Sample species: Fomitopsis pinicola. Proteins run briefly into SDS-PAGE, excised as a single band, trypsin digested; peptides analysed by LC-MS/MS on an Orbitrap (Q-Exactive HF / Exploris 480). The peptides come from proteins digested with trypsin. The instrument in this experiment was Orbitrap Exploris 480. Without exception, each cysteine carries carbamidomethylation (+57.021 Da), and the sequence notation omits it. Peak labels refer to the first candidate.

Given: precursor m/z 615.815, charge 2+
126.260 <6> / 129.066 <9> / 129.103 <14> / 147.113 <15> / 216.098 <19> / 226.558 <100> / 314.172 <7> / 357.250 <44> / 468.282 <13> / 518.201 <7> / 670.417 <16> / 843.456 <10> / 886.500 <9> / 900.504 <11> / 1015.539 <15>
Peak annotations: 147.113 y1 +K, 357.250 y3 +PL, 670.417 y6 +ALE, 900.504 y8 +TE, 1015.539 y9 +D, 216.098 b2 +TN, 129.103 y1-H2O, 468.282 y4-H2O, 314.172 EAL internal
Top hit: TNDTEALEPLK (confident, 99%)
PTMs: none
Monoisotopic mass: 1229.6139 Da
Intensity explained: 52%
Cleavages seen: 5 of 10
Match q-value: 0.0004
Protein match: Cytoskeleton assembly control protein (FOMPIDRAFT_1144834, S8EA64)
Order not shown by the fragments: T1-N2, T4-E5, A6-E8, P9-L10